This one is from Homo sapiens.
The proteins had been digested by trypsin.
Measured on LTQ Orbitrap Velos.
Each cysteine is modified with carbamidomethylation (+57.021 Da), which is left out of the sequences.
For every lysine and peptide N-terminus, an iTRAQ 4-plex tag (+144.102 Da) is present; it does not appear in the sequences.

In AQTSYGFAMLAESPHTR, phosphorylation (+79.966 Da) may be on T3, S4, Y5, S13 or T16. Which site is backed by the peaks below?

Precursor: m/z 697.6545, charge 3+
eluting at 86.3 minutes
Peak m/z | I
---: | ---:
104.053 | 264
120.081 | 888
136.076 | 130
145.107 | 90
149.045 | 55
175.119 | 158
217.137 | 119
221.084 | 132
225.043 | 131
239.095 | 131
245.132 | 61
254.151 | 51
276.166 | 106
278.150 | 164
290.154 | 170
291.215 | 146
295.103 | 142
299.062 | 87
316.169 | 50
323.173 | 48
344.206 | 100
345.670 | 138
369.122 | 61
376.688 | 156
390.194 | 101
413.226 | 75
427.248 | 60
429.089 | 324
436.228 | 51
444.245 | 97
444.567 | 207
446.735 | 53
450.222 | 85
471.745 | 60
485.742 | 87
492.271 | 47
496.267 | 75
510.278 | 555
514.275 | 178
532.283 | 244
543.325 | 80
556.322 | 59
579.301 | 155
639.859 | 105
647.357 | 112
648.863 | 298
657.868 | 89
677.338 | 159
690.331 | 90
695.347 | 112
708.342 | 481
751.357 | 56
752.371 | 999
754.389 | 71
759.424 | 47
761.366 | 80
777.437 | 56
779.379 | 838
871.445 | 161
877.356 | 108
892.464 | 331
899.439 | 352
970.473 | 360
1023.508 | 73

S13 fits y2 at 276.166, y3 at 413.226 and y4 at 510.278; the alternative, T16, fails to. It is S13, and not Y5, that fits b6 at 752.371, b7 at 899.439 and b8 at 970.473. ion(s): b6 at 752.371, b7 at 899.439 and b8 at 970.473 | fits: S13 | does not fit: S4. The modification is placed on S13, which gives AQTSYGFAMLAES(+79.97)PHTR.

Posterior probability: 99%
Labelled peaks:
104.053  imm. M
120.081  imm. F
136.076  imm. Y
145.107  whole tag
175.119  y1
217.137  internal ML-CO
245.132  internal ML
276.166  y2
290.154  y5-H3PO4++
316.169  internal AML
344.206  b2
390.194  y7-H3PO4++
413.226  y3
446.735  y8-H3PO4++
492.271  y4-H2O
510.278  y4
514.275  b4-H2O
532.283  b4
579.301  y5-H3PO4
677.338  b5-H2O
695.347  b5
708.342  y6-H3PO4
752.371  b6
779.379  y7-H3PO4
871.445  a7
877.356  y7
892.464  y8-H3PO4
899.439  b7
970.473  b8
1023.508  y9-H3PO4